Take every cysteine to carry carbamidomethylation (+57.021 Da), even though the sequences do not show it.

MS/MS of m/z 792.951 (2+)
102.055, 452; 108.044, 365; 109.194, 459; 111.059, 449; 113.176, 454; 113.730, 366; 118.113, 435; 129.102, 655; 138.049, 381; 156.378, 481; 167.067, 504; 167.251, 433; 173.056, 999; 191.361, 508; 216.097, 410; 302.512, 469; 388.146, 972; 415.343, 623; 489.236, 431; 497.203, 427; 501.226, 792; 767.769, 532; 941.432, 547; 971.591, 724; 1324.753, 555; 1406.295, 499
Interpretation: KENEIELSLLQLR
Estimated probability: 60%
Observed mass: 1583.887 Da
Peaks accounted for: 102.06 [imm(E)], 501.23 [b4], 971.59 [y8]

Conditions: Organism: Homo sapiens. Sample details: strain: MCF7; material: whole cell lysate; extract: affinity pull-down on immobilised UNC0965 (biotinylated UNC0638). The proteins underwent trypsin digestion. What were the spectra measured on? Q Exactive. Fragment m/z values are singly charged equivalents where a charge could be assigned, and as recorded otherwise.